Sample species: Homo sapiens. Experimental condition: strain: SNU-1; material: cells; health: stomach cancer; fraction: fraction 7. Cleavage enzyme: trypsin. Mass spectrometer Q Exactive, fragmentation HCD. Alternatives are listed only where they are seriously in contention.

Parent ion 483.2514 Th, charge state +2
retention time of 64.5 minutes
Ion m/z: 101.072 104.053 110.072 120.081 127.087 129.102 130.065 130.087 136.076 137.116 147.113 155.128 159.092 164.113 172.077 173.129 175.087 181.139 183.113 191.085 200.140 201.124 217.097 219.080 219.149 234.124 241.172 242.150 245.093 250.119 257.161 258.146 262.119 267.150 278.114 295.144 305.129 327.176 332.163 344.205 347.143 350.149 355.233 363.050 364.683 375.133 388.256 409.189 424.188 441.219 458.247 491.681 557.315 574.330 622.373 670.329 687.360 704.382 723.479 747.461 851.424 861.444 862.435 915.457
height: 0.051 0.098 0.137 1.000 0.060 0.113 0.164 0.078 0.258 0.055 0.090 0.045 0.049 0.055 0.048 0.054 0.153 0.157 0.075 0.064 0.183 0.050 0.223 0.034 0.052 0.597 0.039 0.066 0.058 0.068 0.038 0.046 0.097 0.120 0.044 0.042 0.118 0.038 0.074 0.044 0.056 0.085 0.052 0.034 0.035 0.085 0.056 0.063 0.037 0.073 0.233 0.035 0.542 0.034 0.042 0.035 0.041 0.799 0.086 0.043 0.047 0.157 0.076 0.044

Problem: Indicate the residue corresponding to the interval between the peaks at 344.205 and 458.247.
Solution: The step is 114.042; asparagine (N) has residue mass 114.043 and matches it.

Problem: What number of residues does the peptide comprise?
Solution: It has 7 residues.

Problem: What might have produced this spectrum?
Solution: NFFVNYR(+6.02) 99%

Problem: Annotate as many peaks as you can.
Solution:
120.08: imm. F
136.08: imm. Y
164.11: y1-NH3
181.14: y1
234.12: a2
245.09: b2-NH3
250.12: internal NY-CO
262.12: b2
267.15: internal FF-CO
278.11: internal NY
295.14: internal FF
327.18: y2-NH3
344.21: y2
409.19: b3
441.22: y3-NH3
458.25: y3
557.32: y4
687.36: y5-NH3
704.38: y5